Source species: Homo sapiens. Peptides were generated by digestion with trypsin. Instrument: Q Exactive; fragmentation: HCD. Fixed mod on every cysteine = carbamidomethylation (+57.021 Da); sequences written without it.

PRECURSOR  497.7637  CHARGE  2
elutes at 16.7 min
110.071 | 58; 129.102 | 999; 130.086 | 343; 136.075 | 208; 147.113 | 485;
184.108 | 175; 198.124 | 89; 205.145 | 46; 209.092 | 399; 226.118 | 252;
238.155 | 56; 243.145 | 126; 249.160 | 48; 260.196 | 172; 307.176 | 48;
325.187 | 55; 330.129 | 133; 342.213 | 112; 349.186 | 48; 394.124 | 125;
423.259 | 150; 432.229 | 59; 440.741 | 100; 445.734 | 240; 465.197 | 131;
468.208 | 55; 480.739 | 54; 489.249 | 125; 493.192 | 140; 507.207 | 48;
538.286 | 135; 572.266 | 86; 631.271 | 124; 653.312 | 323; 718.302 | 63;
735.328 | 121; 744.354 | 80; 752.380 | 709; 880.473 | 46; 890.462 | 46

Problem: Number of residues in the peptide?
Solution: 8 residues long.

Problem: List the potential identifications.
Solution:
- NKVDDYIK (0.99)

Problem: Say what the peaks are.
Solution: 129.102 y1-H2O | 130.086 y1-NH3 | 136.075 immonium Y | 147.113 y1 | 226.118 b2-NH3 | 243.145 b2 | 260.196 y2 | 325.187 b3-NH3 | 330.129 int(VDD) | 342.213 b3 | 394.124 int(DDY) | 423.259 y3 | 432.229 y7-NH3++ | 440.741 y7++ | 489.249 p-NH3++ | 493.192 int(VDDY) | 507.207 int(DDYI) | 538.286 y4 | 572.266 b5 | 653.312 y5 | 718.302 b6-NH3 | 735.328 b6 | 752.380 y6 | 880.473 y7